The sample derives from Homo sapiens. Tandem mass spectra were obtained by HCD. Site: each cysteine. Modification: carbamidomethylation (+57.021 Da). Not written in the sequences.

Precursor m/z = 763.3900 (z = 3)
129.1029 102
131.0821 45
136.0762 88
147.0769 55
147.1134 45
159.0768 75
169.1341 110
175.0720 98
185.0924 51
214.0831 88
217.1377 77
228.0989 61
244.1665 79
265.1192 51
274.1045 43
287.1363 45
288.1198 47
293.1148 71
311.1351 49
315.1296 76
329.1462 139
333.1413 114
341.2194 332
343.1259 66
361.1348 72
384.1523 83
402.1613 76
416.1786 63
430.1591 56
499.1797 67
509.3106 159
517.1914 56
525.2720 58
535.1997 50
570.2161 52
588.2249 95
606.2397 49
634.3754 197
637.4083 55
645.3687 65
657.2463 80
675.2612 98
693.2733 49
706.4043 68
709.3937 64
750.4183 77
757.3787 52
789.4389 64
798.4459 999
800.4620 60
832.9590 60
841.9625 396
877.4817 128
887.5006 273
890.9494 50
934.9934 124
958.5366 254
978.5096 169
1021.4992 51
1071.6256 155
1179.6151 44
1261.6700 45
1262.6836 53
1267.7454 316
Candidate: SSGTSDASPSGSPVLASYKPAPPK (prob. 0.99)
Share of listed intensity explained: 80%; Protein match: Coiled-coil domain-containing protein 92 (CCDC92, Q53HC0); Protein positions: 172-195; Taxon: Homo sapiens; Measured neutral mass: 2287.148 Da
Assignments:
798.4459: y16(2+)
841.9625: y17(2+)
341.2194: y3
1267.7454: y12
887.5006: y8
958.5366: y9
634.3754: y12(2+)
978.5096: y20(2+)
509.3106: y5
1071.6256: y10
329.1462: internal SPSG
877.4817: y18(2+)
934.9934: y19(2+)
333.1413: b4
129.1029: y1-H2O
675.2612: b8-H2O
175.0720: b2
588.2249: b7-H2O
214.0831: b3-H2O
136.0762: immonium Y
244.1665: y2
315.1296: b4-H2O
402.1613: b5-H2O
159.0768: internal GT
361.1348: internal GTSD
706.4043: y14(2+)
789.4389: y16-H2O(2+)
832.9590: y17-H2O(2+)
800.4620: y7
525.2720: internal PSGSPV
517.1914: b6-H2O
147.0769: a2
637.4083: y6
757.3787: parent-H2O(3+)
185.0924: internal SP
535.1997: b6
606.2397: b7
693.2733: b8
131.0821: internal GT-CO
147.1134: y1
274.1045: internal SDA